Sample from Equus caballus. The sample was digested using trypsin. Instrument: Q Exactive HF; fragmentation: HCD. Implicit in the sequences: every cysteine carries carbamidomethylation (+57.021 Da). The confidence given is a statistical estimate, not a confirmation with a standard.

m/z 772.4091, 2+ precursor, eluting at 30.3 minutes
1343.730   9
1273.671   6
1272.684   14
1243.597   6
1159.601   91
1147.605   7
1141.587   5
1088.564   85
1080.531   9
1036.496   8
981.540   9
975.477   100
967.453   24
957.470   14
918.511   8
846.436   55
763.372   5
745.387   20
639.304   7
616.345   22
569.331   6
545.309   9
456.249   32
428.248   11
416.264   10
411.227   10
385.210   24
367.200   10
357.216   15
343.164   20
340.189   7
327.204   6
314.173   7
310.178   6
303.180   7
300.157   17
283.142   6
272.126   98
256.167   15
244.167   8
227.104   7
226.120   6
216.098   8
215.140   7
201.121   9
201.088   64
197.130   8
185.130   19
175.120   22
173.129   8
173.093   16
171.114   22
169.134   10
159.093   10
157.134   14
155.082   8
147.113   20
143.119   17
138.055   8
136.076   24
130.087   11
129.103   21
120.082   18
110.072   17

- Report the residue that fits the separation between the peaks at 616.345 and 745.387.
  Observed 129.042, residue mass 129.043, matched to glutamate (E).

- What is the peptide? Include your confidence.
  AEALAIETEAELQR - confident, 99%

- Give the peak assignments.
  975.48 y8
272.13 b3
1159.60 y10
1088.56 y9
201.09 b2
846.44 y7
456.25 b5
385.21 b4
175.12 y1
616.35 y5
745.39 y6
185.13 int. AL
173.09 a2
256.17 int. ALA
357.22 a4
957.47 y8-H2O
157.13 int. AL-CO
1272.68 y11
416.26 y3
367.20 b4-H2O
1343.73 y12
545.31 y4
303.18 y2
314.17 int. EAL
569.33 b6
1141.59 y10-H2O

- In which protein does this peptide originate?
  Major vault protein (MVP, F6Q698), residues 770 to 783.